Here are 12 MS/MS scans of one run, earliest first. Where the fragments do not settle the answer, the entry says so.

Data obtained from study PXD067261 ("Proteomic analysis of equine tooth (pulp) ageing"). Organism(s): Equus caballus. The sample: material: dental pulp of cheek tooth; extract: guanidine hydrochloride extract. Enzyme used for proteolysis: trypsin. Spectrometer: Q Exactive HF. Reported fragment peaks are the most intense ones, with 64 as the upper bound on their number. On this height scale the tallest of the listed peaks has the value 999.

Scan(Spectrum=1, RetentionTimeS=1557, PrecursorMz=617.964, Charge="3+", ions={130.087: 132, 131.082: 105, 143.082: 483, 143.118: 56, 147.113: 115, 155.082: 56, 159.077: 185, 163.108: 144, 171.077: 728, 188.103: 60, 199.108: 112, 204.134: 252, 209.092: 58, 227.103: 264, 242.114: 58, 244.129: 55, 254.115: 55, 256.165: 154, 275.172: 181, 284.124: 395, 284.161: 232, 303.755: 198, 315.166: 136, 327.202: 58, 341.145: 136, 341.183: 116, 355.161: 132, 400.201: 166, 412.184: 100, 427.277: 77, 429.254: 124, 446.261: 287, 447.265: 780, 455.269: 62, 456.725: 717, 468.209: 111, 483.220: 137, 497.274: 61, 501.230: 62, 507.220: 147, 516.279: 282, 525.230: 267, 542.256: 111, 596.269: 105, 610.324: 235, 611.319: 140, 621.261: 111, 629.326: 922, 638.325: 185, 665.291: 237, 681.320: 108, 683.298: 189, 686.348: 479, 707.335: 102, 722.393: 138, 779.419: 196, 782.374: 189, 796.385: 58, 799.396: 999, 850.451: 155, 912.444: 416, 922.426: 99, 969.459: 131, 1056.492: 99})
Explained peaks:
799.396  y9
629.326  y7
171.077  internal GP(+15.99)
456.725  y10(2+)
143.082  internal AA
686.348  y8
912.444  y10
284.124  internal GP(+15.99)P(+15.99)
516.279  y6
525.230  internal P(+15.99)P(+15.99)GPSG
227.103  internal P(+15.99)P(+15.99)
204.134  y2
665.291  b8-18
683.298  b8
782.374  y9-17
159.077  b2
275.172  y3
400.201  y9(2+)
483.220  internal P(+15.99)P(+15.99)GAAG
315.166  y7(2+)
341.145  internal GP(+15.99)P(+15.99)G
355.161  internal P(+15.99)GPS
130.087  y1-17
969.459  y11
147.113  y1
199.108  internal P(+15.99)P(+15.99)-28
468.209  internal P(+15.99)P(+15.99)GPS
131.082  a2
412.184  internal P(+15.99)GPSG
922.426  b11-18
1056.492  y12
242.114  internal GPS
796.385  b9
155.082  internal GP
244.129  a3
254.115  b3-18
Match: TGP(+15.99)P(+15.99)GPSGISGP(+15.99)P(+15.99)GP(+15.99)P(+15.99)GAAGK
Certainty: tentative, 55%
Alternatives: TGPP(+15.99)GP(+15.99)SGISGP(+15.99)P(+15.99)GP(+15.99)P(+15.99)GAAGK (doubtful, 15%)
Precursor neutral mass: 1850.870 Da

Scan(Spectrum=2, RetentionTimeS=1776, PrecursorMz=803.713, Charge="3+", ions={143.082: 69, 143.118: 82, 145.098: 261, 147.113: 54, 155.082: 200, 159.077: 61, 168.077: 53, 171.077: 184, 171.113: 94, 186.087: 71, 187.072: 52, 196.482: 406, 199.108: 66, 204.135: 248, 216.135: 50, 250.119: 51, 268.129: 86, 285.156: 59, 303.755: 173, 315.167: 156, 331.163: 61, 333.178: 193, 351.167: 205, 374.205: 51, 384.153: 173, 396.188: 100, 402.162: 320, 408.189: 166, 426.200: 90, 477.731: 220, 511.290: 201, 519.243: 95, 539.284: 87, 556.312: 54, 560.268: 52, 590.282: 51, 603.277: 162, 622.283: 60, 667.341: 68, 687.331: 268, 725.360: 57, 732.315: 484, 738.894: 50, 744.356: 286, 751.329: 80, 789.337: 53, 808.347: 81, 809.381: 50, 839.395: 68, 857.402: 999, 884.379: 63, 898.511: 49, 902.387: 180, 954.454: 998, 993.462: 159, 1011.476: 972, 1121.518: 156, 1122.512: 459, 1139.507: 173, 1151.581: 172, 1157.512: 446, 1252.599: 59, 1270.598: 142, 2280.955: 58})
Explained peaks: no assignments
Match: no peptide assigned
Precursor neutral mass: 2408.117 Da

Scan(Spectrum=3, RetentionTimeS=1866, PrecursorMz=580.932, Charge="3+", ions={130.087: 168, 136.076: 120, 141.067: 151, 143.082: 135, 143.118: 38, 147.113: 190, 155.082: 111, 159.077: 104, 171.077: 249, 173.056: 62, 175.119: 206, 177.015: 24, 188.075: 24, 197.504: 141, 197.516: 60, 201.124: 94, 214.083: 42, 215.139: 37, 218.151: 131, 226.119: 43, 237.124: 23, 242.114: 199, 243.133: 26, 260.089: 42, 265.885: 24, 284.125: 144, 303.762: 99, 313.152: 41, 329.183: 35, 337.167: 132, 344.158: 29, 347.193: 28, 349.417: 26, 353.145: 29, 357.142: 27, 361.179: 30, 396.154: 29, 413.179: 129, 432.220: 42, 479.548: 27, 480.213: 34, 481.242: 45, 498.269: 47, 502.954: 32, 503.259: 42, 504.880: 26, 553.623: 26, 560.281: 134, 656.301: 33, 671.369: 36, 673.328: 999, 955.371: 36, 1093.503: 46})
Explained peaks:
673.328  y7
175.119  y1
242.114  internal GSP
284.125  internal PGE
560.281  y6
337.167  y7(2+)
413.179  internal P(+15.99)GANG
173.056  b2
432.220  y4
260.089  b3
503.259  y5
313.152  internal P(+15.99)GAA
955.371  b11
656.301  y7-17
361.179  y3
344.158  y3-17
396.154  b5-18
357.142  b4
Match: DGSPGEP(+15.99)GANGLP(+15.99)GAAGER
Certainty: tentative, 60%
Alternatives: DGSP(+15.99)GEPGANGLP(+15.99)GAAGER (doubtful, 5%)
Precursor neutral mass: 1739.774 Da

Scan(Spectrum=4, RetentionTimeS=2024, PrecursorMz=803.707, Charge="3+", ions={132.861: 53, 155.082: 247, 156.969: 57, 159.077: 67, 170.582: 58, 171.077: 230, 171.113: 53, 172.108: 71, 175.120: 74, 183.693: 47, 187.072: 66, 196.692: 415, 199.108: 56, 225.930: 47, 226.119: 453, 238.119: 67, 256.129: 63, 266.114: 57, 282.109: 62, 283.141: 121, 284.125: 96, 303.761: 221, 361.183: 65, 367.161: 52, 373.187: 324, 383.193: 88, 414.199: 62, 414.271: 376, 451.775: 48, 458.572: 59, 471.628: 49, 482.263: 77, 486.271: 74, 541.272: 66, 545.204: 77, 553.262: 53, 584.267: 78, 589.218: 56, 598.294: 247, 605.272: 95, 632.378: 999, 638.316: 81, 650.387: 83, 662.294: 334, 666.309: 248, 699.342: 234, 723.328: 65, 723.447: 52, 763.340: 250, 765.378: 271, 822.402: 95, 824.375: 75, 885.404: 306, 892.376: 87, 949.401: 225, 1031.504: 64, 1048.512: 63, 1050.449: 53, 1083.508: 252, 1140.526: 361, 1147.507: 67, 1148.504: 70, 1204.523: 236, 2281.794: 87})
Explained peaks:
1140.526  y12-64
662.294  y6
885.404  y9-64
1083.508  y11-64
763.340  y7
598.294  y6-64
1204.523  y12
699.342  y7-64
949.401  y9
605.272  y5
892.376  y8
175.120  y1
1148.504  y11+i
1147.507  y11
238.119  b3-18
159.077  b2
541.272  y5-64
361.183  y3
723.328  y14(2+)
256.129  b3
1050.449  y10
Match: TGPP(+15.99)GP(+15.99)P(+15.99)GVVGP(+15.99)QGPTGETGPM(+15.99)GER
Certainty: tentative, 40%
Alternatives: TGPP(+15.99)GP(+15.99)P(+15.99)GVVGP(+15.99)QGPTGETGP(+15.99)MGER (doubtful, 20%); TGP(+15.99)P(+15.99)GP(+15.99)P(+15.99)GVVGPQGPTGETGPM(+15.99)GER (doubtful, 5%)
Precursor neutral mass: 2408.099 Da

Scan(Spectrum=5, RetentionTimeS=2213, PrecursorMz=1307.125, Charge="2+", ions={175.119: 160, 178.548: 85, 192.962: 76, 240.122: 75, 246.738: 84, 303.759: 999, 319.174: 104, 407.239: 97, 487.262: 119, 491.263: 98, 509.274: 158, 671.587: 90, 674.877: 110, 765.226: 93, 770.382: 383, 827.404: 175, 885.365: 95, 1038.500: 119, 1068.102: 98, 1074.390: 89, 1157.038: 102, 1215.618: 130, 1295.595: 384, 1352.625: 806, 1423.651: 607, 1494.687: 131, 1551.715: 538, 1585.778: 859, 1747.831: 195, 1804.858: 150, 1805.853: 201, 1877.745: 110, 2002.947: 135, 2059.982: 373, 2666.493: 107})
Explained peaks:
1352.625  y15
1423.651  y16
1551.715  y18
1295.595  y14
770.382  y8
2059.982  y24
1805.853  y21+i
1747.831  y20
827.404  y9
175.119  y1
509.274  internal PVGPTG
1804.858  y21
2002.947  y23
1494.687  y17
487.262  y5
1038.500  y11
319.174  y3
Match: GENGPVGPTGPVGAAGP(+15.99)SGPNGP(+15.99)P(+15.99)GPAGSR
Certainty: tentative, 60%
Alternatives: GENGPVGPTGPVGAAGP(+15.99)SGPNGPP(+15.99)GP(+15.99)AGSR (doubtful, 5%)
Precursor neutral mass: 2612.235 Da

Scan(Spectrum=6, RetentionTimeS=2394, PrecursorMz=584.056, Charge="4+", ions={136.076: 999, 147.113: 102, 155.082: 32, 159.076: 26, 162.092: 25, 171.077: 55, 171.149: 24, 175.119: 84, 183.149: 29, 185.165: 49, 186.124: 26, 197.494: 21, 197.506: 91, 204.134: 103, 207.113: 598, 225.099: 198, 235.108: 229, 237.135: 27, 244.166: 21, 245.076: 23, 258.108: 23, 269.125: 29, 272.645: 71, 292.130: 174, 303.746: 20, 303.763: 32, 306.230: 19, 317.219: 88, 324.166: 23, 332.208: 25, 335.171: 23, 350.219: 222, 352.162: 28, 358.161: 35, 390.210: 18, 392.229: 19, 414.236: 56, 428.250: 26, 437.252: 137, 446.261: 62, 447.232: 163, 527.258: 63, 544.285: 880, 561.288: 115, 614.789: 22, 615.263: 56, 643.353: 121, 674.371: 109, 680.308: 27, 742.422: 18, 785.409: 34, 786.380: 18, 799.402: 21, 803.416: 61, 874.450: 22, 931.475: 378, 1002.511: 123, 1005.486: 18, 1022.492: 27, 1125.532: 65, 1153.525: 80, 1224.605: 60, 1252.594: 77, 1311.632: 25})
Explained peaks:
544.285  y5
350.219  b3
447.232  y4
437.252  b4
643.353  y6
175.119  y1
272.645  y5(2+)
527.258  y5-17
185.165  a2
269.125  internal PGN
332.208  b3-18
258.108  internal EAG
324.166  internal VHS
874.450  b9-18
742.422  y7
390.210  y3
786.380  b15-18(2+)
Match: IVHSPEAGTRPPESMVVPGNTR at M+2
Certainty: fairly confident, 90%
Protein: Collagen alpha-1(XII) chain (COL12A1, A0A3Q2HPX3); Precursor neutral mass: 2332.195 Da (M+2 peak)

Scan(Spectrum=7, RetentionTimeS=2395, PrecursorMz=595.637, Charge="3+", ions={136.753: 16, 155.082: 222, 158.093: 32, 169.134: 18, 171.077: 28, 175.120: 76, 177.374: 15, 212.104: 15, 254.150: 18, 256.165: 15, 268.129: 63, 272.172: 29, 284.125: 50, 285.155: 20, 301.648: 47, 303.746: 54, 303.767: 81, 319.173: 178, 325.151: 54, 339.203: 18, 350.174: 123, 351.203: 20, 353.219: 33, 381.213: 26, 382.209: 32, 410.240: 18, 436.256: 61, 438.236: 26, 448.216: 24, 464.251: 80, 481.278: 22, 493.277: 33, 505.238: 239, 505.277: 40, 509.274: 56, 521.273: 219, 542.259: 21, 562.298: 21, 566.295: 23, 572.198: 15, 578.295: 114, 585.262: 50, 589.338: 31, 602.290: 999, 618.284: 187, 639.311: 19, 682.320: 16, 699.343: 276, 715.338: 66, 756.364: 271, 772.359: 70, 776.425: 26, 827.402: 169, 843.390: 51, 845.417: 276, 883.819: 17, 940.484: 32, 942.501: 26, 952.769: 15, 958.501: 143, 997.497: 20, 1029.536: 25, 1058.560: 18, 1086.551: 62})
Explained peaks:
602.290  y6
699.343  y7
845.417  b10
756.364  y8
505.238  y5
155.082  b2
521.273  b6
319.173  y3
827.402  y9
958.501  b11
350.174  y7(2+)
578.295  b7
464.251  internal PP(+15.99)GPV
175.120  y1
268.129  b3
1086.551  b13
509.274  internal PP(+15.99)GLAG
325.151  b4
585.262  y6-17
284.125  internal PGE
301.648  y6(2+)
493.277  a6
940.484  y10
158.093  y1-17
171.077  internal P(+15.99)G
381.213  internal PP(+15.99)GL
1029.536  b12
448.216  y4
351.203  internal PVGP
254.150  internal GPV
339.203  internal LAGP
1058.560  a13
682.320  y7-17
Match: GPP(+15.99)GPVGPP(+15.99)GLAGPPGESGR
Certainty: leaning, 65%
Precursor neutral mass: 1783.889 Da

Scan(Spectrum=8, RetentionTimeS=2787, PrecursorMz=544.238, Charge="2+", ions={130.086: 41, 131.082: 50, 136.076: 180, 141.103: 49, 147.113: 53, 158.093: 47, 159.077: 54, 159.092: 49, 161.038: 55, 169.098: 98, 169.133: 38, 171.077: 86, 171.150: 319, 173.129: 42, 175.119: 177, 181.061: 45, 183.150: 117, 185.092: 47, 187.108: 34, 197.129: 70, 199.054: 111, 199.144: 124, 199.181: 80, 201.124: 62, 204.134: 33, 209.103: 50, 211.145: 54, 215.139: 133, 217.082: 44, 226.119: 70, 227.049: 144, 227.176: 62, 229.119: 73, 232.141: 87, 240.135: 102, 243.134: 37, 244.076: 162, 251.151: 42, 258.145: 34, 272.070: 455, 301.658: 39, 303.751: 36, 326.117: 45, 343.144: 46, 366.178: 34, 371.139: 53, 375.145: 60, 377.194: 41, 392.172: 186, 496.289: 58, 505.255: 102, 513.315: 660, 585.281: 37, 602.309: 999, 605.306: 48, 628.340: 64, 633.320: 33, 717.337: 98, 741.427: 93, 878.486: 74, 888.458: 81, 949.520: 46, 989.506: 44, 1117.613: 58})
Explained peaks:
602.309  y5
272.070  b2
392.172  y3
175.119  y1
244.076  a2
505.255  y4
717.337  y6
232.141  y2
375.145  y3-17
371.139  b3
158.093  y1-17
343.144  a3
301.658  y5(2+)
585.281  y5-17
Match: C(+57.02)Q(-17.03)VDPIC(+57.02)GR
Certainty: leaning, 75%
Precursor neutral mass: 1086.461 Da

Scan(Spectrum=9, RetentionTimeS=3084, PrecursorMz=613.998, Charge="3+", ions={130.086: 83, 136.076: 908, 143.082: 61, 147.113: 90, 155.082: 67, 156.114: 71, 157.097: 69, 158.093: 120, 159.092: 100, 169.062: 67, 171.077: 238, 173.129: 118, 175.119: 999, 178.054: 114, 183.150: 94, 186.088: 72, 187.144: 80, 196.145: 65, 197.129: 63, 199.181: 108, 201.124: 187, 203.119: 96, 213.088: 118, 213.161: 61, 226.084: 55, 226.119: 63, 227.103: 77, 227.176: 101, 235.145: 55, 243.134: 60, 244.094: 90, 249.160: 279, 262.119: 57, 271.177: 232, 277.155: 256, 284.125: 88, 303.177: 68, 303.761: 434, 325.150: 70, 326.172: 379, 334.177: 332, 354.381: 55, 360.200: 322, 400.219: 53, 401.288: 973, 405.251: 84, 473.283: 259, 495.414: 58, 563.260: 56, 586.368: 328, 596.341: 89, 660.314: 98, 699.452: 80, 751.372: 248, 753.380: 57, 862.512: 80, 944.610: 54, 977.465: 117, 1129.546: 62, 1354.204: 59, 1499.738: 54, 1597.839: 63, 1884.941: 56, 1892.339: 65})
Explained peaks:
175.119  y1
136.076  imm(Y)
586.368  y5
360.200  y3
473.283  y4
751.372  b7
158.093  y1-17
977.465  b9
699.452  y6
862.512  y7
303.177  y2
213.161  b2
Match: VIHGQTDPEYLLLGQR at M+1
Certainty: confident, 99%
Protein: Spectrin beta chain (SPTB, A0A3Q2HTV6); Precursor neutral mass: 1838.972 Da (M+1 peak)

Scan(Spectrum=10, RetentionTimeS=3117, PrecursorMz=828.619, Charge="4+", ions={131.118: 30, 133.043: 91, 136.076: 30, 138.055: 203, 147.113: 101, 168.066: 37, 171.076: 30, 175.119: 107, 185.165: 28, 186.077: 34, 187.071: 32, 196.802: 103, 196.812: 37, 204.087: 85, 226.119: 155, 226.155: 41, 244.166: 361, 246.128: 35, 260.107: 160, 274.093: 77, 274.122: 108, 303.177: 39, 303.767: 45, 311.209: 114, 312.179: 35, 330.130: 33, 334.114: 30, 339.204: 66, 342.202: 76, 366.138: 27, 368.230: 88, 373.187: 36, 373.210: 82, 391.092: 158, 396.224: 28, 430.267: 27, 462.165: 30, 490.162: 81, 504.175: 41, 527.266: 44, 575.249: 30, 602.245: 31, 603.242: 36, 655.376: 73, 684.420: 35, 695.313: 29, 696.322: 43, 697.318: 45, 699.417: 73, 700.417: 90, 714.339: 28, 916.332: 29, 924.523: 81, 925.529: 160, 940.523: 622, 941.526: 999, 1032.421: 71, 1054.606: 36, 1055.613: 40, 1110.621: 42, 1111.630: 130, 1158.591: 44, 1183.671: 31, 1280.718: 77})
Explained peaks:
244.166  y2
260.107  b2
147.113  y1
133.043  imm(C(cam))
655.376  y7
1032.421  b9
1158.591  y11
226.155  y2-18
373.187  b3
916.332  b8-17
430.267  y4
Match: VC(+57.02)IC(+57.02)DNGNVLC(+57.02)DDVIC(+57.02)EDTKNC(+57.02)PGASVPK at M+2
Certainty: fairly confident, 90%
Protein: Collagen type I alpha 1 chain (COL1A1, A0A9L0RB71); Precursor neutral mass: 3310.447 Da (M+2 peak)

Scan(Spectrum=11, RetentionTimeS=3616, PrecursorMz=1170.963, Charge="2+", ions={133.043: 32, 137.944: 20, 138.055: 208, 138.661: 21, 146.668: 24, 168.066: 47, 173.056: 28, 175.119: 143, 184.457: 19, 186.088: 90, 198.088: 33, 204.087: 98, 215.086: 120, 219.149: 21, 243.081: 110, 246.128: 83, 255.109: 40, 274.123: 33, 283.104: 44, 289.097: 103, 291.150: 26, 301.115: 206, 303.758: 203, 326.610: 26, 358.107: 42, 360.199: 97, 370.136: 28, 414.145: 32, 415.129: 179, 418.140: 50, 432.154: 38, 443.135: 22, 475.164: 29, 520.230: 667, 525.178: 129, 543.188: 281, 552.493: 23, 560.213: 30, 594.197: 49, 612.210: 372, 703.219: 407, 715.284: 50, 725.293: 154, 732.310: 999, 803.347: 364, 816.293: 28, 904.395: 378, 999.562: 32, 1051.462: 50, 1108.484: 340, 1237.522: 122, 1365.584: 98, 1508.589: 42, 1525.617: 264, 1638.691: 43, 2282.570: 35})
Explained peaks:
732.310  y6
520.230  y4
703.219  b6
904.395  y8
803.347  y7
1108.484  y10
543.188  b5
1525.617  y13
301.115  internal DGQ
415.129  b4
175.119  y1
525.178  b5-18
1237.522  y11
215.086  a2
243.081  b2
289.097  internal QC(+57.02)
1365.584  y12
360.199  y3
186.088  internal GQ
246.128  internal C(+57.02)I-28
1051.462  y9
418.140  internal C(+57.02)QE
715.284  y6-17
1638.691  y14
358.107  b3
1508.589  y13-17
274.123  internal C(+57.02)I
133.043  imm(C(cam))
475.164  internal C(+57.02)QEG
173.056  internal DG
Match: C(+39.99)VDGQC(+57.02)IC(+57.02)QEGFTAPDC(+57.02)GQR
Certainty: leaning, 75%
Precursor neutral mass: 2339.911 Da

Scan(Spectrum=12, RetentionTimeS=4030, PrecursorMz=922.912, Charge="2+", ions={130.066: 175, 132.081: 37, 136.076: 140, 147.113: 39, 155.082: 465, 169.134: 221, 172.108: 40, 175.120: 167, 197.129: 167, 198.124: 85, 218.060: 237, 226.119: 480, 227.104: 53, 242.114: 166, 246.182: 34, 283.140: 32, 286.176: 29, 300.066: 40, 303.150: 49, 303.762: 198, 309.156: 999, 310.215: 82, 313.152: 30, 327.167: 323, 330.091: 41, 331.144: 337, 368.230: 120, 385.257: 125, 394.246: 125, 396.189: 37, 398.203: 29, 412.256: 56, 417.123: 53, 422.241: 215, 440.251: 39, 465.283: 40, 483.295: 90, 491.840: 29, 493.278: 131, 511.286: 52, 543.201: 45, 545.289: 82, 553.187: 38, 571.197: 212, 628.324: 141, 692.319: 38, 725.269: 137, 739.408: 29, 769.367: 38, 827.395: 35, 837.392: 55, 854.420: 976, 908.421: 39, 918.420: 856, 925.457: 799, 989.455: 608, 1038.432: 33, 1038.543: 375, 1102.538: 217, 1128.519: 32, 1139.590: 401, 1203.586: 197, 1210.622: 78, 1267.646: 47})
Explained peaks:
854.420  y7-64
918.420  y7
925.457  y8-64
989.455  y8
226.119  internal PGA
1139.590  y10-64
1038.543  y9-64
327.167  internal PGAT
1102.538  y9
571.197  b5
1203.586  y10
175.120  y1
242.114  internal SPG
628.324  y5-64
725.269  b7-18
385.257  y3
368.230  y3-17
545.289  y4
1210.622  y11-64
417.123  b3
511.286  internal PGATIA
1267.646  y12-64
543.201  a5
330.091  b2
440.251  internal PGATI
553.187  b5-18
692.319  y5
313.152  internal SPGA
286.176  internal ATI
Match: C(+39.99)WSPGATIAPEM(+15.99)C(+57.02)PIR
Certainty: leaning, 70%
Precursor neutral mass: 1843.809 Da